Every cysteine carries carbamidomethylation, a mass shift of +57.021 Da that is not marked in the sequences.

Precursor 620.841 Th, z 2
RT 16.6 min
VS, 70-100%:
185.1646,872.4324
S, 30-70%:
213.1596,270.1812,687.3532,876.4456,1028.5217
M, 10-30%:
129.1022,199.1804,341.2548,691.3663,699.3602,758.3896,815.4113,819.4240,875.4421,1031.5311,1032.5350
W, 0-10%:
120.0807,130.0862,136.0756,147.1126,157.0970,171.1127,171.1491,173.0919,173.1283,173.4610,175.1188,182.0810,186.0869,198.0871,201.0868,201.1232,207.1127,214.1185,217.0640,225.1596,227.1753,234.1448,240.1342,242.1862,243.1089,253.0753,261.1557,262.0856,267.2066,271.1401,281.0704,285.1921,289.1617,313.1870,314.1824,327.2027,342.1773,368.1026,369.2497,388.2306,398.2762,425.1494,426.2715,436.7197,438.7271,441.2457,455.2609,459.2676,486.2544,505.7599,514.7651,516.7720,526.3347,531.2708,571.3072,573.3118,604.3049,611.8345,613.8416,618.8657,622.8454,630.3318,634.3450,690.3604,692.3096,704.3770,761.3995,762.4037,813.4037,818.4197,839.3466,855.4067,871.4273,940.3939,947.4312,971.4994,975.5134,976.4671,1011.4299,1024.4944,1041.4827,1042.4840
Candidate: VIGVGGAGGNAVNR (99%)
Molecular formula: C51H89N19O17; Bonds covered: 13 of 13
Ion assignments: y10 = 872.4324 | a2 = 185.1646 | b3 = 270.1812 | y12 = 1028.5217 | b2 = 213.1596 | y7 = 687.3532 | internal GV-CO = 129.1022 | a4 = 341.2548 | y9 = 815.4113 | y8 = 758.3896 | y11 = 971.4994 | y1 = 175.1188 | y6 = 630.3318 | y2 = 289.1617 | b4 = 369.2497 | y10++ = 436.7197 | y5 = 573.3118 | internal GV = 157.0970 | internal GNAV = 342.1773 | y4 = 459.2676 | y3 = 388.2306 | internal IGVG = 327.2027 | a5 = 398.2762 | internal VN = 214.1185 | y10-NH3 = 855.4067 | precursor-H2O++ = 611.8345 | y12++ = 514.7651 | y13++ = 571.3072 | internal IG = 171.1127 | y11++ = 486.2544 | internal GVGG = 271.1401 | internal GNA = 243.1089 | a3 = 242.1862 | internal NA = 186.0869 | b5 = 426.2715
Another precursor seems to contribute: M[Oxidation]NYNPAPQMR (2+), giving b2 = 262.0856 | b3 = 425.1494 | y4 = 531.2708 | y6 = 699.3602 | y7 = 813.4037 | y8 = 976.4671

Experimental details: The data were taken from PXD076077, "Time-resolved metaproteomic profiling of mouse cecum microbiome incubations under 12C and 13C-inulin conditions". Peptides were generated by digestion with trypsin. MS/MS on Orbitrap Fusion, fragmentation by HCD.